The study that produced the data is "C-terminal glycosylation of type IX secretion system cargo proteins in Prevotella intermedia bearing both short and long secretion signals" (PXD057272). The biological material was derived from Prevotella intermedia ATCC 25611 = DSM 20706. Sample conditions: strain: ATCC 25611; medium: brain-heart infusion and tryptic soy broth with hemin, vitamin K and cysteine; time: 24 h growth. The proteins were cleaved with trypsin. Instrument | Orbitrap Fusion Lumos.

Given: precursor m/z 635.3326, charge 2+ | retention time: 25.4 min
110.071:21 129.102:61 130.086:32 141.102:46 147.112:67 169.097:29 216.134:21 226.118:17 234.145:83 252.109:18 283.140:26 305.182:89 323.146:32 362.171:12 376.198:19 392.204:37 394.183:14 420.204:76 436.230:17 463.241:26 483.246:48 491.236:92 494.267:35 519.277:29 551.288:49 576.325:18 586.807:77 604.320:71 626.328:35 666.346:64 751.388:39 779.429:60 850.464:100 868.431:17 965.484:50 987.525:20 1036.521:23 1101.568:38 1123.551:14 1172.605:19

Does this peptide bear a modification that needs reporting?
Modifications to report: none.

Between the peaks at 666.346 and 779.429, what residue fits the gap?
The separation is 113.083, consistent with leucine or isoleucine (L/I) at residue mass 113.084.

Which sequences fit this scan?
PAGGHAIFVDASK
Posterior probability: 99%
Not ruled out: n/a

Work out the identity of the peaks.
147.112 y1, 234.145 y2, 305.182 y3, 519.277 y5, 666.346 y6, 779.429 y7, 987.525 y9, 494.267 y9^2, 1101.568 y11, 551.288 y11^2, 1172.605 y12, 586.807 y12^2, 169.097 b2, 226.118 b3, 283.140 b4, 420.204 b5, 491.236 b6, 604.320 b7, 751.388 b8, 376.198 b8^2, 850.464 b9, 965.484 b10, 483.246 b10^2, 1036.521 b11, 1123.551 b12, 129.102 y1-H2O, 130.086 y1-NH3, 216.134 y2-H2O, 141.102 a2, 392.204 a5, 463.241 a6, 576.325 a7, 626.328 precursor-H2O^2, 252.109 int GGH, 323.146 int AGGH, 362.171 int FVD, 110.071 imm. H